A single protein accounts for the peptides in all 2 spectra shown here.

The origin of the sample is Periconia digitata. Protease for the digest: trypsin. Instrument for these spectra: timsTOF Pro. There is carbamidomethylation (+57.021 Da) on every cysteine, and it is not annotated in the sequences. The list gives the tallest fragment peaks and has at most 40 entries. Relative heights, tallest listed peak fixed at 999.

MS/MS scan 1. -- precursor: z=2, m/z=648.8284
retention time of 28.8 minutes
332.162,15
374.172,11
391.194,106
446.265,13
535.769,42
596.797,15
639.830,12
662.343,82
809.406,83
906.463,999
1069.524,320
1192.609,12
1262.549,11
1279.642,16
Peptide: NLYPFSETVAR
Conf.: 99%
Annotation:
b3-NH3 374.172
b3 391.194
y4 446.265
parent-H2O++ 639.830
y6 662.343
y7 809.406
y8 906.463
y9 1069.524

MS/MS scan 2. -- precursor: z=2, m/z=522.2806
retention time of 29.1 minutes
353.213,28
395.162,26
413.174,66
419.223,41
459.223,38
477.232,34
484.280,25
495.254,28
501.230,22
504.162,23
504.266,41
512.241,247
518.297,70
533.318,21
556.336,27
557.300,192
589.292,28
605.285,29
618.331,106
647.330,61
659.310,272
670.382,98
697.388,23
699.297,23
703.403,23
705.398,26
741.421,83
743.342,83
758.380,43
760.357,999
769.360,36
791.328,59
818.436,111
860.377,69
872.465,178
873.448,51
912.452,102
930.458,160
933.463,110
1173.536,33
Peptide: LGITFVEQH
Conf.: 99%
Annotation:
y3-H2O 395.162
y3 413.174
int GITF 419.223
int TFVE 477.232
y4 512.241
y5 659.310
y6 760.357
y7 873.448
y8-H2O 912.452
y8 930.458

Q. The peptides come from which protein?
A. MGS-like domain-containing protein (PDIGIT_LOCUS3977, A0A9W4U7X1).

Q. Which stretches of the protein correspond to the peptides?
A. NLYPFSETVAR (102-112), LGITFVEQH (584-592).

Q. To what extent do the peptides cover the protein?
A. 20 of the 598 residues, or 3%.